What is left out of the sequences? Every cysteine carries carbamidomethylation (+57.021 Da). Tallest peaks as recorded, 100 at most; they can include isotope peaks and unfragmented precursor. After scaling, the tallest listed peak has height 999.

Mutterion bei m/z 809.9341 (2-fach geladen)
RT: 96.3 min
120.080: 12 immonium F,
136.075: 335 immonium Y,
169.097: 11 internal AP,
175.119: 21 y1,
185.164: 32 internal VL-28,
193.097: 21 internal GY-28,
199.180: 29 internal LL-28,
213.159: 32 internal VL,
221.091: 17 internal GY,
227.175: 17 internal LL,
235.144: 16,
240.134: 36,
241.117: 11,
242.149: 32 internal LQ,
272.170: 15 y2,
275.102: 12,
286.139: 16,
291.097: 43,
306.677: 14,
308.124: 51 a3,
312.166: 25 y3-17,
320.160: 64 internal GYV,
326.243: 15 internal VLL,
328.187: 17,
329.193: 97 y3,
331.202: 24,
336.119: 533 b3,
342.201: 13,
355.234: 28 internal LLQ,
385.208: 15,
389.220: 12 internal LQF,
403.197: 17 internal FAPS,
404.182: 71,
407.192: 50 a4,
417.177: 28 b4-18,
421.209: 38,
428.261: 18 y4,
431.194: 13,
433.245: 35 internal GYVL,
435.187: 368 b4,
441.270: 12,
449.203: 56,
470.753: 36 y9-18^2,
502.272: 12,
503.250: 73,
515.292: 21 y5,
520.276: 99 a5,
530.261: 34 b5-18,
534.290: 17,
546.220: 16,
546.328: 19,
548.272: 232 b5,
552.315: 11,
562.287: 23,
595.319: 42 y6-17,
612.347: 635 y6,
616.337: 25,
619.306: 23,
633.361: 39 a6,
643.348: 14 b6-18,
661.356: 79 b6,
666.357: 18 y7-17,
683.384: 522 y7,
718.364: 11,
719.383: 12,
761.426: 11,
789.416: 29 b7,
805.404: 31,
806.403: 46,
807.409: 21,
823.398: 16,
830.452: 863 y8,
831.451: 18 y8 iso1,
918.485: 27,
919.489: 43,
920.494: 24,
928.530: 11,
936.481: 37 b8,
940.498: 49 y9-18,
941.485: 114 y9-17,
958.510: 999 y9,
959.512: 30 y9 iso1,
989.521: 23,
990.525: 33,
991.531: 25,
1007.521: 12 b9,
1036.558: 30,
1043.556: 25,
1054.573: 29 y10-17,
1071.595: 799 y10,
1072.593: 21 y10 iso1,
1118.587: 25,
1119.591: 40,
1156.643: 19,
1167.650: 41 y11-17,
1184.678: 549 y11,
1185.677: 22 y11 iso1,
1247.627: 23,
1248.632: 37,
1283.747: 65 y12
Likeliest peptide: DGYVLLQFAPSVGPR
Estimated confidence: confident
Monoisotopic mass: 1617.8515 Da | Error: +1.3 ppm | Matched intensity: 86% | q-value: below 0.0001 | Organism: Pisum sativum | Precursor neutral mass: 1617.854 Da

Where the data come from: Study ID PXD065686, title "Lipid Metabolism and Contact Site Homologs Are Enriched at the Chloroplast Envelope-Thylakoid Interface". Taxon: Lathyrus oleraceus. Experimental condition: material: chloroplast membrane fraction; extract: sucrose gradient membrane fraction, in-gel tryptic digest. Peptides were produced with trypsin as the protease. Tandem mass spectra were obtained on Orbitrap Eclipse.